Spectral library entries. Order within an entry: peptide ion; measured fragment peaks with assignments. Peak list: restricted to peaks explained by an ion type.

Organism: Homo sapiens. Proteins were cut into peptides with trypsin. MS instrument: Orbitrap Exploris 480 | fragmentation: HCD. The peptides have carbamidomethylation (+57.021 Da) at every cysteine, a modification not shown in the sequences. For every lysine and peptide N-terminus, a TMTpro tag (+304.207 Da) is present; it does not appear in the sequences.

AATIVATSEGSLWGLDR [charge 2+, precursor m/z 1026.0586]
159.092;208 (imm W)
175.119;1000 (y1)
305.214;360 (intact tag)
348.256;248 (a1)
376.251;624 (b1)
447.288;404 (b2)
548.336;564 (b3)
643.410;141 (b4-H2O)
646.332;163 (y5)
661.420;403 (b4)
760.489;344 (b5)
831.525;185 (b6)
903.468;456 (y8)
1119.543;143 (y10)
1220.592;214 (y11)
1291.628;390 (y12)
1390.697;385 (y13)
1503.779;196 (y14)
1604.827;202 (y15)
1675.868;215 (y16)
Est. probability: 99%

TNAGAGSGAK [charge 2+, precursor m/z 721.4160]
305.214;737 (intact tag)
378.267;236 (a1)
406.262;719 (b1)
451.319;953 (y1)
492.309;168 (a2)
520.304;784 (b2)
522.357;288 (y2)
563.347;437 (a3)
579.378;631 (y3)
591.341;712 (b3)
648.363;757 (b4)
666.410;429 (y4)
691.406;321 (a5)
712.904;147 (p-NH3++)
719.400;672 (b5)
723.431;1000 (y5)
776.420;377 (b6)
794.470;329 (y6)
835.455;168 (a7)
851.489;767 (y7)
863.454;336 (b7)
920.473;389 (b8)
922.527;385 (y8)
963.518;157 (a9)
991.512;477 (b9)
1036.570;425 (y9)
Est. probability: 99%